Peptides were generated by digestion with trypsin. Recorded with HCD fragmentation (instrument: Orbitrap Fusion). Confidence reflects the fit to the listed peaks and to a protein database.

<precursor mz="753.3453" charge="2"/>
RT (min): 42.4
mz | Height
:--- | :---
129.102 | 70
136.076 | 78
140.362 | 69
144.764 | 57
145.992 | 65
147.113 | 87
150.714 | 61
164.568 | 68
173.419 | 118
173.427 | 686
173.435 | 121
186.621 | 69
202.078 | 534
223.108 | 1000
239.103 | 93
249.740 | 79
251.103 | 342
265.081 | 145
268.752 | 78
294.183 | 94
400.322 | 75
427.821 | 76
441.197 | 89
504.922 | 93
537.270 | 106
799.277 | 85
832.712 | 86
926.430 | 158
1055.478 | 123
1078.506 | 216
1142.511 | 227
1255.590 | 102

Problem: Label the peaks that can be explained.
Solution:
147.113	y1+ +K
294.183	y2+ +F
537.270	y4+ +NE
926.430	y7+ +EM(+15.99)L
1055.478	y8+ +E
1142.511	y9+ +S
1255.590	y10+ +L
251.103	b2+ +SY
129.102	y1-H2O+
1078.506	y9-CH4SO+
223.108	a2+
136.076	Imm-Y

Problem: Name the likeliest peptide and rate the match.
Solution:
#1 SYLSEEM(+15.99)LNEFK [almost certain]

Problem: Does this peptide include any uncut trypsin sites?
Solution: No missed cleavages.

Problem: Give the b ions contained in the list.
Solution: b2.

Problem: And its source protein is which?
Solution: Troponin C, skeletal muscle (TNNC2, B9EP57, Salmo salar), residues 10 to 21.